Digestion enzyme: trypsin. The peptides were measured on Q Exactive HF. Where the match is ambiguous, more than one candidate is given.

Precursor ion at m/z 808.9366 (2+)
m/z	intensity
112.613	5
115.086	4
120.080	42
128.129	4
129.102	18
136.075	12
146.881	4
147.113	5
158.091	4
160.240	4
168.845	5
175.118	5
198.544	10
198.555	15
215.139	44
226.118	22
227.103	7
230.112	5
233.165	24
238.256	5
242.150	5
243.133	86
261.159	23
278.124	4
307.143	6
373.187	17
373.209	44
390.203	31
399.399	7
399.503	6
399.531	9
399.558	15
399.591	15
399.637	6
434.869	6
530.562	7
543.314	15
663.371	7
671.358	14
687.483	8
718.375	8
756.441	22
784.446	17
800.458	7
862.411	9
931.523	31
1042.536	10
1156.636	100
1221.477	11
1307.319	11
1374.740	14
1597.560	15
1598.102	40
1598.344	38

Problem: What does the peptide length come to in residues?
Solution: Residue count: 14.

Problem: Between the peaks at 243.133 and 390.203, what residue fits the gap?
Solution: Between the peaks lies a gap of 147.070, matching phenylalanine (F), for which the residue mass is 147.068.

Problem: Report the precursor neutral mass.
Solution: 1615.859 Da, where the mass equals 2 times (m/z − 1.00728).

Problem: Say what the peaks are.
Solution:
mz,ion
147.113,y1 +K
373.209,y3 +PE
543.314,y5 +GL
931.523,y8 +FIQ
1156.636,y10 +PQ
1374.740,y12 +FA
243.133,b2 +LE
390.203,b3 +F
129.102,y1-H2O
215.139,a2
226.118,internal PQ
227.103,internal PE
233.165,internal FI-CO
242.150,internal IQ
261.159,internal FI
373.187,internal PQF
120.080,Imm-F

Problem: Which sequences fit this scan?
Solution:
- LEFAPQFIQGLPEK (99%)